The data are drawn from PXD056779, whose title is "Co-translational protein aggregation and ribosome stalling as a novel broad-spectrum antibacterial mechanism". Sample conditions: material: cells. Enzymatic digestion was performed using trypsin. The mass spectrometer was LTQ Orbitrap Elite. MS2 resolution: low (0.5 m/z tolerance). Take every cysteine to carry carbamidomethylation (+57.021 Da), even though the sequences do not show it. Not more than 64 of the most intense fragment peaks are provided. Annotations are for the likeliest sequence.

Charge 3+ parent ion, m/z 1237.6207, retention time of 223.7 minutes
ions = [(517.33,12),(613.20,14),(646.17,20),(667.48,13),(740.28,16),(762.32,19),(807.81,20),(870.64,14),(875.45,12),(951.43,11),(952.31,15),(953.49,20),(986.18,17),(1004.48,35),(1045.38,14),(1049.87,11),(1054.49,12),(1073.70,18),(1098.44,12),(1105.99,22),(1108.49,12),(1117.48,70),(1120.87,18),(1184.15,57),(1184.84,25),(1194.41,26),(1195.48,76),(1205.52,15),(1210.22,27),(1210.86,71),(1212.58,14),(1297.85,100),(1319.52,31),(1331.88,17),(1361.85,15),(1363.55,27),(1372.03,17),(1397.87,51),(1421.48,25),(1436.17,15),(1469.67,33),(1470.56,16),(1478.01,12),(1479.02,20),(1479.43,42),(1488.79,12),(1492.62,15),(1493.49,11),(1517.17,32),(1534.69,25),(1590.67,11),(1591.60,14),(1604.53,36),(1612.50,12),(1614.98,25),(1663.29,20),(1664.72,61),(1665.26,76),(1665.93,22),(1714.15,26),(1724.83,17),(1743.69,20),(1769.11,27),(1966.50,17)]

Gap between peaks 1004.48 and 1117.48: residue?
The observed gap, 113.00, agrees with the residue mass of leucine or isoleucine (L/I), 113.08.

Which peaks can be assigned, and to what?
762.32: y_6
875.45: y_7 +L
1004.48: y_8 +E
1117.48: y_9 +L
1488.79: y_12 +EEL
1120.87: y_18 2+
1184.84: y_19 2+ +K
1372.03: y_22 2+ +FLN
1421.48: y_23 2+ +V
1478.01: y_24 2+ +I
1534.69: y_25 2+ +I
1664.72: y_27 2+ +PY
1714.15: y_28 2+ +V
870.64: b_8
1054.49: b_18 2+
1297.85: b_22 2+
1769.11: b_30 2+
517.33: y_4-NH3
951.43: b_9-H2O
1212.58: y_10-H2O or b_11-NH3

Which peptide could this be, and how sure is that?
QVGVPYIIVFLNKCDM[Oxidation]VDDEELLELVEMEVR
Assignment confidence: 0.99

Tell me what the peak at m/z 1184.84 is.
m/z 1184.84 is assigned as y_19 2+, that is, the last 19 residues (KCDMVDDEELLELVEMEVR), charge 2+.

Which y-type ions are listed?
y6, y7, y8, y9, y12, y18, y19, y22, y23, y24, y25, y27 and y28.

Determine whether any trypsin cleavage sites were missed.
Count: 1. Location: after K13.

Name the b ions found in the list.
b8, b18, b22 and b30.